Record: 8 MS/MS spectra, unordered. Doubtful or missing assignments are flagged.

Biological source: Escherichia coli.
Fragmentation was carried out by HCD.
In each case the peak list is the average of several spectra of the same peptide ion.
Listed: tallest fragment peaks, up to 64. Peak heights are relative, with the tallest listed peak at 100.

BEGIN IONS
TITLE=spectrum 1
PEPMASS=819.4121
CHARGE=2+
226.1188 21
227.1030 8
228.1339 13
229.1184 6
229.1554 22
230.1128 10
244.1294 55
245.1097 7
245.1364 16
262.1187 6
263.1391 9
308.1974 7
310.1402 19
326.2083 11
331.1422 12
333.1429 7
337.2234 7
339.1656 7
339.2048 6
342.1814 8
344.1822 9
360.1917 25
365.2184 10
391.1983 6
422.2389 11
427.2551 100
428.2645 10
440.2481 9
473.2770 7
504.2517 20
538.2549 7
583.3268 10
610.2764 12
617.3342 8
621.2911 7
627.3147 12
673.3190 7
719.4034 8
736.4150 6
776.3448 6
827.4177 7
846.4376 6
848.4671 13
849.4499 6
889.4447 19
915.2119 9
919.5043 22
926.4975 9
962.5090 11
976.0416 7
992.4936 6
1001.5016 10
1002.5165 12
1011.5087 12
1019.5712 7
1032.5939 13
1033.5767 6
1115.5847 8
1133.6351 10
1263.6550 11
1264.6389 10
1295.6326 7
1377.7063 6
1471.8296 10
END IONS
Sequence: AGNVDAVINFVLDYQ
Assignment confidence: probable
Modifications: none
Molecular formula: C74H112N18O24
Ion assignments: y2 = 310.1402 | y4 = 538.2549 | y8 = 1011.5087 | b4 = 342.1814 | b7 = 627.3147 | b10 = 1001.5016 | y12-H2O = 1377.7063 | b7-NH3 = 610.2764 | b10 isotope = 1002.5165

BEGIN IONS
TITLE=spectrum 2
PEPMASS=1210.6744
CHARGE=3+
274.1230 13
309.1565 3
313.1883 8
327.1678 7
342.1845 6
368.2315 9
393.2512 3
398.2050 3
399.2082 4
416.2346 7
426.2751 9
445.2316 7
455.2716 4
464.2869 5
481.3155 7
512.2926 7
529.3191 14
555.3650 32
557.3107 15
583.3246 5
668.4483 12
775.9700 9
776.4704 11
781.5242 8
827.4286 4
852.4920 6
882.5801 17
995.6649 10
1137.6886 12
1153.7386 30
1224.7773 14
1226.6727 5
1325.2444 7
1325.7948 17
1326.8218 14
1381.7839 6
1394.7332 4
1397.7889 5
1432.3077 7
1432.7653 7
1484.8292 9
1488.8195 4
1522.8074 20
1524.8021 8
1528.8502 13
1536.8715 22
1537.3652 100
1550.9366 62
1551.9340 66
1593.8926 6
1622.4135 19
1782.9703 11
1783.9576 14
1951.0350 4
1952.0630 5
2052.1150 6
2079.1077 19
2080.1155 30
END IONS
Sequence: AAMLGLPLTLRPYSPN[Deamidated]SPAQPQTAGTLTLLPVALR
Assignment confidence: confident
Modifications: deamidation on N16
Molecular formula: C164H273N43O47S
Protein: 4-hydroxythreonine-4-phosphate dehydrogenase (pdxA, P19624)
Taxon: Escherichia coli
Ion assignments: y5 = 555.3650 | y6 = 668.4483 | y7 = 781.5242 | y8 = 882.5801 | y9 = 995.6649 | y11 = 1153.7386 | y12 = 1224.7773 | y13 = 1325.7948 | y15 = 1550.9366 | y15++ = 775.9700 | y25++ = 1325.2444 | y26++ = 1381.7839 | y27++ = 1432.3077 | y28++ = 1488.8195 | y29++ = 1537.3652 | y30++ = 1593.8926 | y31++ = 1622.4135 | b3 = 274.1230 | b6 = 557.3107 | b11 = 1137.6886 | b13 = 1397.7889 | b14 = 1484.8292 | b17 = 1783.9576 | b19 = 1952.0630 | b20 = 2080.1155 | y29-NH3++ = 1528.8502 | a6 = 529.3191 | a20 = 2052.1150 | PQT-H2O internal = 309.1565 | PQT internal = 327.1678 | PQTA internal = 398.2050 | y15++ isotope = 776.4704 | y15 isotope = 1551.9340

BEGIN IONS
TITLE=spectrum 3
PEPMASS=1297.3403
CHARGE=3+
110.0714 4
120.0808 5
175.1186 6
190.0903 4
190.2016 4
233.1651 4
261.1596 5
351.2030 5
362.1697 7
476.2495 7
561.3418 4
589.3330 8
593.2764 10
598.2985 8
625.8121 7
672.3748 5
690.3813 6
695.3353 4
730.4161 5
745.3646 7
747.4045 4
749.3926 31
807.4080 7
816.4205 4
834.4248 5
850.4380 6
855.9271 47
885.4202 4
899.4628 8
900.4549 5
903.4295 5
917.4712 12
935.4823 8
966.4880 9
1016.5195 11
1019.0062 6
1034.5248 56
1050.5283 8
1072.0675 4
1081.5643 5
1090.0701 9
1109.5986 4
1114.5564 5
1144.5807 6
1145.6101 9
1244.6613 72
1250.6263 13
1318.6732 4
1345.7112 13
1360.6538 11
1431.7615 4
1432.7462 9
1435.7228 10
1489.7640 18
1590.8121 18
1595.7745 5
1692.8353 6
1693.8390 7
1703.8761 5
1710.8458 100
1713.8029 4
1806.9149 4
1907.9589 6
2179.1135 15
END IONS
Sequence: ALVVATGAQAASEKVEMNLVTSQGVGQSIGSVTITETDK
Assignment confidence: possible
Ion assignments: y5 = 593.2764 | y7 = 807.4080 | y10 = 1050.5283 | y12 = 1250.6263 | y14 = 1435.7228 | y18 = 1806.9149 | y19 = 1907.9589 | y11-H2O = 1145.6101 | y31-NH3++ = 1595.7745 | b15-NH3++ = 690.3813

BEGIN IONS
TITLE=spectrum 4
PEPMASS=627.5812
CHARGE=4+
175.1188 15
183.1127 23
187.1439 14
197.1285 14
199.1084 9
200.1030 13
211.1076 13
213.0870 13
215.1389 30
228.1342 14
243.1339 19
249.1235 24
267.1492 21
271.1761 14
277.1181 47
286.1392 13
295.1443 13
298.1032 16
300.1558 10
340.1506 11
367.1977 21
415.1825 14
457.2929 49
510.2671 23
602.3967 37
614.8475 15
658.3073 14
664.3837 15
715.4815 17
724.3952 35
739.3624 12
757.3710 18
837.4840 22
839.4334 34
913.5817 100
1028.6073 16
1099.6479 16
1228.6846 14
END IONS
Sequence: AAGVETEVFFEVEADPTLSIVRK
Assignment confidence: probable
Modifications: none
Molecular formula: C113H179N27O37
Protein: Bifunctional aldehyde-alcohol dehydrogenase AdhE (adhE, P0A9Q7)
Taxon: Escherichia coli
Ion assignments: y5 = 602.3967 | y6 = 715.4815 | y8 = 913.5817 | y8++ = 457.2929 | y9 = 1028.6073 | y10 = 1099.6479 | y11 = 1228.6846 | y11++ = 614.8475 | y12++ = 664.3837 | b3 = 200.1030 | b7 = 658.3073 | b8 = 757.3710 | b8-H2O = 739.3624 | TL-CO internal = 187.1439 | TL-H2O internal = 197.1285 | PT internal = 199.1084 | DP internal = 213.0870 | TL internal = 215.1389 | AGV internal = 228.1342 | FE-CO internal = 249.1235 | FF-CO internal = 267.1492 | FE internal = 277.1181 | GVE internal = 286.1392 | FF internal = 295.1443 | VEA internal = 300.1558 | VEAD internal = 415.1825

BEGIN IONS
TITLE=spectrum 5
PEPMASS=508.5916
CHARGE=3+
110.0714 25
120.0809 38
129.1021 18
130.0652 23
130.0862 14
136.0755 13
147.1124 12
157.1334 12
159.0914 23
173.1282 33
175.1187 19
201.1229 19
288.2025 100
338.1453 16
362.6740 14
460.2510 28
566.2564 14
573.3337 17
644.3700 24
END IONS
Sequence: AEHIDWQAIGDIR
Assignment confidence: confident
Modifications: none
Molecular formula: C67H102N20O21
Protein: tRNA-dihydrouridine(16) synthase (dusC, P33371)
Taxon: Escherichia coli
Ion assignments: y1 = 175.1187 | y2 = 288.2025 | y4 = 460.2510 | y5 = 573.3337 | y6 = 644.3700 | b3 = 338.1453 | b5 = 566.2564 | Imm-H = 110.0714 | Imm-W = 159.0914

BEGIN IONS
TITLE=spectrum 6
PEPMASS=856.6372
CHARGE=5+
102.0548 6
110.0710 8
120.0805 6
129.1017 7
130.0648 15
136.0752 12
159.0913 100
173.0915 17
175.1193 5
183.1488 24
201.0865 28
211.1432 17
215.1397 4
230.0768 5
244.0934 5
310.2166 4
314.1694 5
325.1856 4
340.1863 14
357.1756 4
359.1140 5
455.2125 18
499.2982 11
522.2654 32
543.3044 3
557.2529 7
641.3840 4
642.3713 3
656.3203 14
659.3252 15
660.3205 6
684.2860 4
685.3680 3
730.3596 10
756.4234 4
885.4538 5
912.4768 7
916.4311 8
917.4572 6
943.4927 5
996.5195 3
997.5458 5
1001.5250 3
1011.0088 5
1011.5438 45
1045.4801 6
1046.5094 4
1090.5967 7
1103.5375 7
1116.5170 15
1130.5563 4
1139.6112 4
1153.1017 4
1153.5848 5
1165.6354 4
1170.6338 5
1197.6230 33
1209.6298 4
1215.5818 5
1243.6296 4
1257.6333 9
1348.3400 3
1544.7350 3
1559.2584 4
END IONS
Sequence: AEIDQVKAGVWPLEDNPLVNAPHIQSELVAEWAHPYSR
Assignment confidence: probable
Modifications: none
Molecular formula: C194H292N52O58
Protein: Glycine dehydrogenase (decarboxylating) (gcvP, P33195)
Taxon: Escherichia coli
Ion assignments: y1 = 175.1193 | y4 = 522.2654 | y5 = 659.3252 | y6 = 730.3596 | y7 = 916.4311 | y8 = 1045.4801 | y9 = 1116.5170 | y10 = 1215.5818 | y13 = 1544.7350 | y22++ = 1257.6333 | b2 = 201.0865 | b3 = 314.1694 | b5 = 557.2529 | b6 = 656.3203 | b9 = 912.4768 | b10 = 1011.5438 | b11 = 1197.6230 | y6-NH3++ = 357.1756 | a2 = 173.0915 | PL-CO internal = 183.1488 | PL internal = 211.1432 | DN internal = 230.0768 | DQ internal = 244.0934 | PLV internal = 310.2166 | NPL internal = 325.1856 | PLE internal = 340.1863 | EDN internal = 359.1140 | PLED internal = 455.2125 | Imm-E = 102.0548 | Imm-H = 110.0710 | Imm-Y = 136.0752 | Imm-W = 159.0913 | y5 isotope = 660.3205

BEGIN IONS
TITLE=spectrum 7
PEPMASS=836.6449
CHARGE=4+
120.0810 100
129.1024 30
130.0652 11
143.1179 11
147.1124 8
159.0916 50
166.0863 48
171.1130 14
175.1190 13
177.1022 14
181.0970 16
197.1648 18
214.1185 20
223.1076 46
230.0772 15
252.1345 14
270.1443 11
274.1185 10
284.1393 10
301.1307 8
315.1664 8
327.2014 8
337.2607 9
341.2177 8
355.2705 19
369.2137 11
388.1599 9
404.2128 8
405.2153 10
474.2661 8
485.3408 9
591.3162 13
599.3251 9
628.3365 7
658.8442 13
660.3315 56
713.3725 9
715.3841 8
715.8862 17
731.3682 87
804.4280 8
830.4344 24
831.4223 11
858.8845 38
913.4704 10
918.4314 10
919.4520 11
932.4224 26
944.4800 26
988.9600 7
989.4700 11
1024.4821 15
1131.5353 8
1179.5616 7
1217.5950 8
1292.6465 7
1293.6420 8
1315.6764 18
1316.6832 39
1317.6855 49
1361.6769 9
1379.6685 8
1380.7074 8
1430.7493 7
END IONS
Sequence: AADNKKPVNSWTC[Carbamidomethyl]EDFLAVDESFQPTAVGF
Assignment confidence: probable
Modifications: carbamidomethylation on C13
Molecular formula: C149H219N37O49S
Protein: Acid stress chaperone HdeA (hdeA, P0AES9)
Taxon: Escherichia coli
Ion assignments: y1 = 166.0863 | y2 = 223.1076 | y6 = 591.3162 | b6 = 628.3365 | b15++ = 858.8845 | b16++ = 932.4224 | b17++ = 988.9600 | b18++ = 1024.4821 | b20++ = 1131.5353 | b24+++ = 918.4314 | PTA-H2O internal = 252.1345 | PTA internal = 270.1443 | PTAV internal = 369.2137 | NSW internal = 388.1599 | Imm-F = 120.0810 | Imm-W = 159.0916 | b17++ isotope = 989.4700

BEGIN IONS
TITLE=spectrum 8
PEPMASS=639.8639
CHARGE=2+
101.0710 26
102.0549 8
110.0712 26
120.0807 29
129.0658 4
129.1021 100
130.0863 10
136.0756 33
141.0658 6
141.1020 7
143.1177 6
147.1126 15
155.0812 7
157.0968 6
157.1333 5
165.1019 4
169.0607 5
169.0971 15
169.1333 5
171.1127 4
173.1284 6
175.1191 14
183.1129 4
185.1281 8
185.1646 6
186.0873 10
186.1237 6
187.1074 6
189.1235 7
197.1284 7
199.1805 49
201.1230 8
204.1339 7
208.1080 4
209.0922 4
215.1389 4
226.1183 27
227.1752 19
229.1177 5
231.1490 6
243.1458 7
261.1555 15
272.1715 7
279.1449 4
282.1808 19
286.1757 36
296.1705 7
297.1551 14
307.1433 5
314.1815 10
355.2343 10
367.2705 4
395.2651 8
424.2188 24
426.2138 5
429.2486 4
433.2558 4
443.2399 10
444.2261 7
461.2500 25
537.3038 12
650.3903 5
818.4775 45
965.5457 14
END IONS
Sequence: ANKFPAIIYGGK
Assignment confidence: confident
Modifications: none
Molecular formula: C61H95N15O15
Protein: Large ribosomal subunit protein bL25 (rplY, P68919)
Taxon: Escherichia coli
Ion assignments: y1 = 147.1126 | y2 = 204.1339 | y3 = 261.1555 | y4 = 424.2188 | y5 = 537.3038 | y6 = 650.3903 | y8 = 818.4775 | y9 = 965.5457 | b2 = 186.0873 | b3 = 314.1815 | b4 = 461.2500 | y1-H2O = 129.1021 | y1-NH3 = 130.0863 | y2-H2O = 186.1237 | y2-NH3 = 187.1074 | y3-H2O = 243.1458 | b2-NH3 = 169.0607 | b3-H2O = 296.1705 | b3-NH3 = 297.1551 | b4-H2O = 443.2399 | b4-NH3 = 444.2261 | a4 = 433.2558 | PAI internal = 282.1808 | PAII internal = 395.2651 | FPAI internal = 429.2486 | Imm-F = 120.0807 | Imm-Y = 136.0756